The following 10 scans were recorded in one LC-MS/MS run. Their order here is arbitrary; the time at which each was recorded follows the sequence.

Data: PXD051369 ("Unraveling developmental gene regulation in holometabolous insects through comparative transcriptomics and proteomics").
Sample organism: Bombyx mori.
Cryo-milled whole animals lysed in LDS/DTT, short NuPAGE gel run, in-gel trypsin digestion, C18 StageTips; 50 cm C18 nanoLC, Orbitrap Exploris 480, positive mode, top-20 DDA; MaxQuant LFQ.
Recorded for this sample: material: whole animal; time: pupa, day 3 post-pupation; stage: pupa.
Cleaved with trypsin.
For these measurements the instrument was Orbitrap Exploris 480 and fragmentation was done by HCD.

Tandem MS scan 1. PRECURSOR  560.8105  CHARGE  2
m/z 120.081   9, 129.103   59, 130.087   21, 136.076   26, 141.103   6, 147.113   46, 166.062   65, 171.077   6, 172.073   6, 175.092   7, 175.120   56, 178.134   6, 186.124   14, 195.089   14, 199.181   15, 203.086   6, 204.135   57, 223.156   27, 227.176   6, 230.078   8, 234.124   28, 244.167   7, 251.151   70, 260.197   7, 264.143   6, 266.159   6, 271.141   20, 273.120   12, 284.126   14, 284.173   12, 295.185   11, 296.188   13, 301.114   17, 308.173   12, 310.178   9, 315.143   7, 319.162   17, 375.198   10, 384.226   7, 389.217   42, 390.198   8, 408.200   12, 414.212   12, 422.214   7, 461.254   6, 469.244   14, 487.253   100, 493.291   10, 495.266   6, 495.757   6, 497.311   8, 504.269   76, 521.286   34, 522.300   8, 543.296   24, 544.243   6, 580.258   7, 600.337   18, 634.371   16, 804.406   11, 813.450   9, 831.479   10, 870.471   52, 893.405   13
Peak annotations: 129.103 y1-H2O, 130.087 y1-NH3, 147.113 y1, 172.073 internal GN, 186.124 y2-H2O, 195.089 internal HG, 204.135 y2, 223.156 a2, 251.151 b2, 271.141 internal GNV, 284.126 internal PAD, 308.173 b3, 319.162 y3, 384.226 internal GNVL, 390.198 y4, 408.200 internal HGNV, 422.214 b4, 469.244 y5-H2O, 487.253 y5, 493.291 a5, 495.266 y10-H2O(2+), 495.757 y10-NH3(2+), 504.269 y10(2+), 521.286 b5, 600.337 y6, 634.371 b6, 813.450 y8, 870.471 y9
Matches: {"IHGNVLPADGK": "99%"}
Retention time: 35.8 min

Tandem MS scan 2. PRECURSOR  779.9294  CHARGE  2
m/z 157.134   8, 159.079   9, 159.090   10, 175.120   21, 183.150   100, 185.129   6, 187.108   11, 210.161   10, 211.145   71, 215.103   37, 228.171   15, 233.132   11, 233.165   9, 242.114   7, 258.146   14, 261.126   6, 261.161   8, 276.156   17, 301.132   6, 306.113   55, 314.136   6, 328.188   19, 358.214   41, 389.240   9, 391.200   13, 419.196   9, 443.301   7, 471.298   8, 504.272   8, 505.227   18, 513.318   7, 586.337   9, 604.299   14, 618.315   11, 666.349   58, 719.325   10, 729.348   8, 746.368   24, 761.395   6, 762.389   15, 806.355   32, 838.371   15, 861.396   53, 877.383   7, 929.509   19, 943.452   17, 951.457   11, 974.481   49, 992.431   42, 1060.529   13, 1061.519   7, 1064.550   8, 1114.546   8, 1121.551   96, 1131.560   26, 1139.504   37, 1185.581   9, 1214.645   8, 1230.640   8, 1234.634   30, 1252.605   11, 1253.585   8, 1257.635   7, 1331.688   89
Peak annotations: 210.161 b2-H2O, 211.145 b2-NH3, 228.171 b2, 233.165 internal LF-CO, 258.146 y2-H2O, 261.161 internal LF, 276.156 y2, 358.214 internal PLF, 389.240 y3, 471.298 internal PLFI, 504.272 y4, 618.315 y5, 666.349 y11(2+), 729.348 y6-NH3, 746.368 y6, 861.396 y7, 974.481 y8, 1121.551 y9, 1234.634 y10, 1331.688 y11
Matches: {"KVPLFIDQNDLEK": "99%"}
Retention time: 78.0 min

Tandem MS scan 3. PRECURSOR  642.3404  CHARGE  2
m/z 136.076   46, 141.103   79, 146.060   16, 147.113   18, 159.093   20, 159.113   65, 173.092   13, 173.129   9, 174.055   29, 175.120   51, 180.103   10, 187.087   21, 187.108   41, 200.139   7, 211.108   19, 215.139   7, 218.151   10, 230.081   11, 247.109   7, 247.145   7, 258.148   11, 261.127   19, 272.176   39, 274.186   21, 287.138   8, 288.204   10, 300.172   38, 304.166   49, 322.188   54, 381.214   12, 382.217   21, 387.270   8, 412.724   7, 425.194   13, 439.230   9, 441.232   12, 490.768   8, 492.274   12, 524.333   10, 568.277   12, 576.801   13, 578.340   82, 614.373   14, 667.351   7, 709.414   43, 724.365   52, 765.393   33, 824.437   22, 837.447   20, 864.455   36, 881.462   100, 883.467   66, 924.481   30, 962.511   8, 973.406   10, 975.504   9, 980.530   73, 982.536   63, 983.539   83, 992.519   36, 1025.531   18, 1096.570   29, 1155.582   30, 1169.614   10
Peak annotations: 136.076 immonium Y, 175.120 y1, 322.188 y2, 765.393 y6, 864.455 y7, 992.519 y8, 1155.582 y9
Matches: {"KYQVSIQDFR": "95%"}
Probably co-isolated: SVATSIGVETYR (2+, m/z 641.84): 187.108 b2, 258.148 b3, 439.230 y3, 568.277 y4, 724.365 y6, 837.447 y7, 924.481 y8, 1025.531 y9, 1096.570 y10
Retention time: 60.3 min

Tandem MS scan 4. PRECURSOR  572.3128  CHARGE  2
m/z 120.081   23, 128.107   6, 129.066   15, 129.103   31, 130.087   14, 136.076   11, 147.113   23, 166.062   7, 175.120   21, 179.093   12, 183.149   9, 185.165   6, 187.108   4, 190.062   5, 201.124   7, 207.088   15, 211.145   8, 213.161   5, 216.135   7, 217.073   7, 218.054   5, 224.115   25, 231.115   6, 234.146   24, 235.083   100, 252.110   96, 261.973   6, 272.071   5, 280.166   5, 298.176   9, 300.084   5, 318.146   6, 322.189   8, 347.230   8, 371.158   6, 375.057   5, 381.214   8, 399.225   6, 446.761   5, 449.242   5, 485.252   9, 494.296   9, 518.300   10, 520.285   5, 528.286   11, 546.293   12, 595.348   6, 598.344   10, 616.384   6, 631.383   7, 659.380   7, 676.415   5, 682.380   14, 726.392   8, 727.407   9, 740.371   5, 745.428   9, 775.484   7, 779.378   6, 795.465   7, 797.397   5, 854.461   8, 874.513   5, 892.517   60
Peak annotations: 120.081 immonium F, 129.103 y1-H2O, 130.087 y1-NH3, 147.113 y1, 183.149 internal PL-CO, 201.124 internal LS, 211.145 internal PL, 216.135 y2-H2O, 224.115 a2, 234.146 y2, 235.083 b2-NH3, 252.110 b2, 298.176 y5(2+), 347.230 y3, 399.225 internal PLST, 446.761 y8(2+), 449.242 internal LSTF, 494.296 y4, 546.293 internal PLSTF, 595.348 y5, 659.380 internal PLSTFL, 682.380 y6, 795.465 y7, 797.397 b7, 874.513 y8-H2O, 892.517 y8
Matches: {"NHPLSTFLSK": "99%"}
Retention time: 55.3 min

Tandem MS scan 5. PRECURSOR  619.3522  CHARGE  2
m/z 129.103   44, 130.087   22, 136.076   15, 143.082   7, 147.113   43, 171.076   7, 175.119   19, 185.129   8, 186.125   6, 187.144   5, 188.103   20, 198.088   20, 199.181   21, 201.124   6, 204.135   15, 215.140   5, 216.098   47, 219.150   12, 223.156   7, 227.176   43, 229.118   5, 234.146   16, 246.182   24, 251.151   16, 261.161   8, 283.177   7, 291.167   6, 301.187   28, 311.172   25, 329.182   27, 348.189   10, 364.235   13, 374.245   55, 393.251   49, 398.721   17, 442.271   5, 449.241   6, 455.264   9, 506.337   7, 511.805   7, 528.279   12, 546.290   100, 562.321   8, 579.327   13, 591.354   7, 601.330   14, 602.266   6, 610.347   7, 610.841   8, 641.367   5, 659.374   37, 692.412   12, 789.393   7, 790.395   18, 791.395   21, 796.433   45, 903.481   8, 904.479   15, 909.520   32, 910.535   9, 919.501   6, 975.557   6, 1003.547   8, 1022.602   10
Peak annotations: 129.103 y1-H2O, 130.087 y1-NH3, 147.113 y1, 186.125 y2-H2O, 187.144 internal TI-CO, 188.103 a2, 198.088 b2-H2O, 199.181 internal II-CO, 204.135 y2, 215.140 internal TI, 216.098 b2, 223.156 internal IH-CO, 227.176 internal II, 251.151 internal IH, 291.167 y3, 301.187 a3, 311.172 b3-H2O, 329.182 b3, 348.189 y4, 364.235 internal IIH, 398.721 y8(2+), 442.271 b4, 449.241 y5, 455.264 y9(2+), 511.805 y10(2+), 528.279 y6-H2O, 546.290 y6, 579.327 b5, 610.347 p-H2O(2+), 610.841 p-NH3(2+), 641.367 y7-H2O, 659.374 y7, 692.412 b6, 796.433 y8, 909.520 y9, 1022.602 y10
Matches: {"NTIIHLPTGSGK": "99%"}
Retention time: 57.9 min

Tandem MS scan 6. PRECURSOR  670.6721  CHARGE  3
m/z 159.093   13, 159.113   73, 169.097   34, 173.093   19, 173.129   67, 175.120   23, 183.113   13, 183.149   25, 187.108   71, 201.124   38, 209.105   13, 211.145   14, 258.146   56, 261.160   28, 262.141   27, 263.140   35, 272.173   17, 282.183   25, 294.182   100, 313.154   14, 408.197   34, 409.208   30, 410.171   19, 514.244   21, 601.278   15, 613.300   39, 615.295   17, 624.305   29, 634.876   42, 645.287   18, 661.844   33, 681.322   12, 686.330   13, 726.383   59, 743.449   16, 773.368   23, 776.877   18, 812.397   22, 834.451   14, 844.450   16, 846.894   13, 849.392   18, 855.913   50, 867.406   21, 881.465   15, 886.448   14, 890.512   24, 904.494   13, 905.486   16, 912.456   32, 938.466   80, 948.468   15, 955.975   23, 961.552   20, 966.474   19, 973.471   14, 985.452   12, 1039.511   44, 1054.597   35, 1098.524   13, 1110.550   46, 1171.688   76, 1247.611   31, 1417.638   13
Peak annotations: 159.113 a2, 169.097 b2-H2O, 173.093 internal AT, 173.129 internal SL-CO, 183.113 internal SL-H2O, 187.108 b2, 201.124 internal SL, 209.105 internal HA, 282.183 b3-H2O, 294.182 y2, 409.208 y3, 410.171 internal FDF, 613.300 y5, 624.305 y11(2+), 645.287 internal PDIGFD, 726.383 y6, 776.877 y14(2+), 812.397 y15(2+), 855.913 y16(2+), 912.456 y17(2+), 938.466 y8, 955.975 y18(2+), 1039.511 y9, 1110.550 y10, 1247.611 y11
Matches: {"VSLSATGFHATPDIGFDFK": "99%"}
Retention time: 99.2 min

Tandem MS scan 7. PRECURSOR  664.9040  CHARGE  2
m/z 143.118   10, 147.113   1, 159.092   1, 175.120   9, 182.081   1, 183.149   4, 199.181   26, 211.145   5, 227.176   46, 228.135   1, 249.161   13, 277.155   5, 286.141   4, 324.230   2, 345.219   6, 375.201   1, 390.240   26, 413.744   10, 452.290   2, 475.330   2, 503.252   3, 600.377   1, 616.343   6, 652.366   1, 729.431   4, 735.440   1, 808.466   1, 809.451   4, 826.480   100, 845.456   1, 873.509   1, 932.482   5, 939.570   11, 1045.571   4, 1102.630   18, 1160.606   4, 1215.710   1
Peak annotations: 175.120 y1, 183.149 internal IP-CO, 199.181 a2, 211.145 internal IP, 227.176 b2, 249.161 internal LY-CO, 277.155 internal LY, 324.230 internal IPL, 375.201 y3, 390.240 b3, 413.744 y7(2+), 452.290 internal PLLQ, 600.377 b5, 616.343 y5, 652.366 internal PLLQAE, 729.431 y6, 808.466 y7-H2O, 809.451 y7-NH3, 826.480 y7, 939.570 y8, 1102.630 y9, 1215.710 y10
Matches: {"LLYIPLLQAER": "99%"}
Retention time: 110.9 min

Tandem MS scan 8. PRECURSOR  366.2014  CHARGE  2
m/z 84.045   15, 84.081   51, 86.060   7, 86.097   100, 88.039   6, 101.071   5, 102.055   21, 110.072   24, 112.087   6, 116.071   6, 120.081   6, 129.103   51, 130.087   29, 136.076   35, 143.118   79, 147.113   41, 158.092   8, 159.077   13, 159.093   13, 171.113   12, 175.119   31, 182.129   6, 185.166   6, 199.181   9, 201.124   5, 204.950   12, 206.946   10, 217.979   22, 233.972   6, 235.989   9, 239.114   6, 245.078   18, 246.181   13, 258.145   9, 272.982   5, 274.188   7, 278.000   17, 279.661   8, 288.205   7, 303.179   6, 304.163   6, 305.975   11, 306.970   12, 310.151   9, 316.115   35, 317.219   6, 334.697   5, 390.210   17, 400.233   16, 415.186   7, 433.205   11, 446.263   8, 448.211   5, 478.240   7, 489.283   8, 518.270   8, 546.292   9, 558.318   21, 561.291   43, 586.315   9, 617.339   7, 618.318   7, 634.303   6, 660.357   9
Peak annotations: 84.045 immonium E-H2O, 84.081 immonium K-NH3, 88.039 immonium D, 102.055 immonium E, 129.103 y1-H2O, 130.087 y1-NH3, 143.118 a2, 147.113 y1, 171.113 b2, 246.181 y2, 258.145 a3, 316.115 internal DEA, 317.219 y3, 415.186 b4, 446.263 y4, 561.291 y5, 660.357 y6
Matches: {"AVDEAVK": "99%"}
Retention time: 22.7 min

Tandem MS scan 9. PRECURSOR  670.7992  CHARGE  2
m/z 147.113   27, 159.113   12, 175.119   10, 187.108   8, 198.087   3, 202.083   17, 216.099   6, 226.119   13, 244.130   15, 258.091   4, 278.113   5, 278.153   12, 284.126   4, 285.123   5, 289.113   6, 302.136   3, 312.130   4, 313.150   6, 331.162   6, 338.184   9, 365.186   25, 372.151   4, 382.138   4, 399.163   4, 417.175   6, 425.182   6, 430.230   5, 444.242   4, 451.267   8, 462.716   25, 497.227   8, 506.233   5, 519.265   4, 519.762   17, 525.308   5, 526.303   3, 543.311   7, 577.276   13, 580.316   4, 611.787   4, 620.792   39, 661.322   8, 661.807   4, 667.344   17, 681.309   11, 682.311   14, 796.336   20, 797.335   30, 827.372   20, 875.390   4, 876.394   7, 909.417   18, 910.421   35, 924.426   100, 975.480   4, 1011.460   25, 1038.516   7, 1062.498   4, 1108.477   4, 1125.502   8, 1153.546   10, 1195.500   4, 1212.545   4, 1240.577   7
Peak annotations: 175.119 y1, 198.087 b3-H2O, 216.099 b3, 289.113 internal SNS, 312.130 b4-H2O, 338.184 y2, 399.163 b5-H2O, 417.175 b5, 451.267 y3, 462.716 y7(2+), 497.227 y8-H2O(2+), 506.233 y8(2+), 580.316 y4, 667.344 y5, 827.372 y6, 924.426 y7, 1011.460 y8, 1108.477 y9-NH3, 1125.502 y9, 1195.500 y10-NH3, 1212.545 y10
Matches: {"GASNSPC[+57.0215]SEIYR": "99%"}
Probably co-isolated: VSDKLDC[+57.0215]GVSMK (2+, m/z 669.82): 147.113 y1, 187.108 b2, 278.153 y2, 302.136 b3, 365.186 y3, 430.230 b4, 543.311 b5, 681.309 y6, 796.336 y7, 875.390 b8, 909.417 y8
Retention time: 42.4 min

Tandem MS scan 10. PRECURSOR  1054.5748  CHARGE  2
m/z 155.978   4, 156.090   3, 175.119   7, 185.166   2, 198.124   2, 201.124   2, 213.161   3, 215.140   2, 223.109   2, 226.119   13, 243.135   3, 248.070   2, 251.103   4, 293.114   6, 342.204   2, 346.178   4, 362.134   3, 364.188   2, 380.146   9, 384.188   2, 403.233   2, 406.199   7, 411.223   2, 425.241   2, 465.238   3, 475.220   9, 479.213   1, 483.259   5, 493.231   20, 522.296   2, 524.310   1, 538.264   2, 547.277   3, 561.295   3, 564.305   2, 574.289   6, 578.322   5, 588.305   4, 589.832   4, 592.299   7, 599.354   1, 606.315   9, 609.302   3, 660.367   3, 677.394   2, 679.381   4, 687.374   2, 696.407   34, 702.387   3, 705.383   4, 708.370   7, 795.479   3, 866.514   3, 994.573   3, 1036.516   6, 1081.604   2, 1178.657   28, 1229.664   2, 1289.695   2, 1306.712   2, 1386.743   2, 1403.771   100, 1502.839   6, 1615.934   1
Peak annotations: 175.119 y1, 185.166 internal LV-CO, 198.124 internal PQ-CO, 201.124 b2, 213.161 internal LV, 215.140 internal EL-CO, 223.109 internal SY-CO, 226.119 internal PQ, 243.135 internal EL, 251.103 internal SY, 293.114 internal YE, 342.204 internal ELV, 346.178 b3-H2O, 362.134 internal SYE-H2O, 364.188 b3, 380.146 internal SYE, 384.188 internal PSGAA, 403.233 y3, 406.199 internal YEL, 425.241 internal PVLD, 465.238 a4, 475.220 b4-H2O, 483.259 internal PSGAAV, 493.231 b4, 522.296 internal PPVLD, 538.264 internal PQPSGA, 578.322 a5, 588.305 b5-H2O, 589.832 y12(2+), 599.354 y5, 606.315 b5, 677.394 a6, 679.381 y6-NH3, 687.374 b6-H2O, 696.407 y6, 702.387 y14(2+), 705.383 b6, 795.479 y7, 866.514 y8, 994.573 y10, 1081.604 y11, 1178.657 y12, 1289.695 y13-NH3, 1306.712 y13, 1386.743 y14-NH3, 1403.771 y14, 1502.839 y15, 1615.934 y16
Matches: {"LSYELVPQPSGAAVPPVLDR": "99%"}
Retention time: 104.3 min